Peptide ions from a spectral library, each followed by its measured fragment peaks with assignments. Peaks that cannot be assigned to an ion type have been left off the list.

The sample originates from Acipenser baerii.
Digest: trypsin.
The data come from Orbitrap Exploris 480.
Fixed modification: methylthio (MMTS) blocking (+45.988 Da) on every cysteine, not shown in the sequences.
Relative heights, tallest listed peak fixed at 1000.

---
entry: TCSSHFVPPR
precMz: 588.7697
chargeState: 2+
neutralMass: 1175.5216
mz_array: [110.070, 223.057, 225.099, 251.052, 255.144, 272.172, 285.134, 320.072, 352.194, 369.224, 459.197, 468.293, 544.164, 562.175, 615.361, 681.250, 709.238, 752.423, 780.315, 790.301, 808.311, 839.453, 926.484, 1075.481]
intensity_array: [347, 222, 81, 126, 49, 92, 73, 30, 201, 1000, 50, 545, 96, 165, 998, 152, 331, 325, 41, 46, 194, 210, 572, 155]
label: ["imm(H)", "a(2)", "internal-SH", "b(2)", "y(2)-NH3", "y(2)", "internal-HF", "b(3)-H2O", "y(3)-NH3", "y(3)", "internal-SSHF", "y(4)", "b(5)-H2O", "b(5)", "y(5)", "a(6)", "b(6)", "y(6)", "a(7)", "b(7)-H2O", "b(7)", "y(7)", "y(8)", "y(9)"]
ID confidence: 0.99

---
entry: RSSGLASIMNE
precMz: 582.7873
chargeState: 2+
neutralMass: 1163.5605
mz_array: [104.053, 245.078, 262.103, 376.117, 393.144, 501.284, 572.316, 641.337, 659.347, 744.437, 772.430, 875.477, 903.472, 1017.517]
intensity_array: [775, 275, 405, 114, 116, 133, 332, 508, 883, 904, 1000, 592, 557, 153]
label: ["imm(M)", "y(2)-NH3", "y(2)", "y(3)-NH3", "y(3)", "b(5)", "b(6)", "b(7)-H2O", "b(7)", "a(8)", "b(8)", "a(9)", "b(9)", "b(10)"]
ID confidence: 0.99

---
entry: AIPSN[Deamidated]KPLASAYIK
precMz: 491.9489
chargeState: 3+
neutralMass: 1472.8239
mz_array: [129.102, 136.076, 147.113, 300.119, 313.149, 322.140, 331.161, 369.212, 423.259, 428.214, 440.251, 494.299, 581.330, 603.314, 652.367, 765.452, 844.495, 862.504, 990.598, 1105.626, 1192.659, 1289.710]
intensity_array: [607, 173, 230, 87, 59, 44, 138, 26, 60, 118, 40, 59, 136, 140, 223, 81, 46, 1000, 49, 50, 197, 536]
label: ["y(1)-H2O", "imm(Y)", "y(1)", "internal-PSN[Deamidated]", "internal-SN[Deamidated]K-H2O", "internal-SAY", "internal-SN[Deamidated]K", "b(4)", "y(3)", "internal-PSN[Deamidated]K", "internal-PLASA", "y(4)", "y(5)", "internal-PLASAY", "y(6)", "y(7)", "y(8)-H2O", "y(8)", "y(9)", "y(10)", "y(11)", "y(12)"]
ID confidence: 0.99

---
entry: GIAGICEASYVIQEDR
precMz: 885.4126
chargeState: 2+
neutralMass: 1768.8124
mz_array: [101.071, 112.087, 136.076, 143.118, 171.113, 175.119, 185.128, 214.157, 242.150, 258.107, 271.178, 279.048, 290.145, 299.172, 384.259, 412.248, 419.189, 547.243, 660.329, 759.396, 922.468, 1009.492, 1080.535, 1209.578, 1358.571, 1471.662, 1528.681]
intensity_array: [33, 17, 54, 224, 121, 127, 22, 53, 94, 27, 64, 24, 43, 210, 143, 27, 68, 143, 203, 146, 163, 400, 336, 259, 1000, 79, 125]
label: ["imm(Q)", "imm(R-NH3)", "imm(Y)", "a(2)", "b(2)", "y(1)", "internal-IA", "a(3)", "b(3)", "internal-QE", "a(4)", "internal-CE", "y(2)", "b(4)", "a(5)", "b(5)", "y(3)", "y(4)", "y(5)", "y(6)", "y(7)", "y(8)", "y(9)", "y(10)", "y(11)", "y(12)", "y(13)"]
ID confidence: 0.99